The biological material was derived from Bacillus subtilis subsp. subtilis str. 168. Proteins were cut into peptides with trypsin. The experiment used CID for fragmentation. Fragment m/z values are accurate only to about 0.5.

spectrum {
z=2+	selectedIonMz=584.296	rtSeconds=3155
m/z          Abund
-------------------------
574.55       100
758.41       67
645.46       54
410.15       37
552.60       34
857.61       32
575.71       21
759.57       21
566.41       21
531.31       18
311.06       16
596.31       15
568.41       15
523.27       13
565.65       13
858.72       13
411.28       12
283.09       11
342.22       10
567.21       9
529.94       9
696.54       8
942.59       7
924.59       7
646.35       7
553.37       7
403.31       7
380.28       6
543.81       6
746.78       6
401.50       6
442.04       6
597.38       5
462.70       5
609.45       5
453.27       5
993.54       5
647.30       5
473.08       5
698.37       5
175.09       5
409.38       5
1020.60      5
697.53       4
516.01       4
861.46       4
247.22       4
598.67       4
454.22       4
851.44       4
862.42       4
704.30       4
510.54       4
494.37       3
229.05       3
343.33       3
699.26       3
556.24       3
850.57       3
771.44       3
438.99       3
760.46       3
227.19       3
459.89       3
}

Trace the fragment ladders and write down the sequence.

Since the precursor at m/z 584.296 has charge 2+, its neutral mass is 1166.577 Da.

We read the y series from the C-terminus, starting from water plus a proton (19.018):
y1 175.09: +156.07 = R
y3 403.31: +228.22 = a gap (could be D + L/I, or E + V, or M + P, or N + N, in either order)
y4 531.31: +128.00 = K/Q
y5 645.46: +114.15 = N
y6 758.41: +112.95 = L/I
y7 857.61: +99.20 = V
y8 1020.60: +162.99 = Y
Step from the final y ion to the whole peptide (MH+): 146.98 = tentatively F, or M(+15.99)

b ions: N-terminus first, starting mass one proton (1.007):
b2 311.06: +310.05 = a gap (could be F + Y, or M(+15.99) + Y, in either order)
b3 410.15: +99.09 = V
b4 523.27: +113.12 = L/I
b? 993.54: +470.27 = a stretch that the mass alone does not identify
Subtract the last b ion from the whole peptide (MH+, less water): 156.03 = R

That gives <gap 146.98>YVLN(K/Q)<gap 228.22>R; these steps do not settle the rest. Read L as L or I.

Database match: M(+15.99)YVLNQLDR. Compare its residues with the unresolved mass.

Gap 146.98 -> M(+15.99) (147.035)
Gap 228.22 -> LD (228.111)
The peptide's calculated mass is 1166.575 Da.

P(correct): 99%
Annotation:
m/z 758.41: y6
m/z 645.46: y5
m/z 410.15: b3
m/z 857.61: y7
m/z 759.57: y6+i
m/z 531.31: y4
m/z 311.06: b2
m/z 523.27: b4
m/z 858.72: y7+i
m/z 411.28: b3+i
m/z 283.09: a2
m/z 646.35: y5+i
m/z 403.31: y3
m/z 993.54: b8
m/z 175.09: y1
m/z 1020.60: y8
m/z 861.46: b7-NH3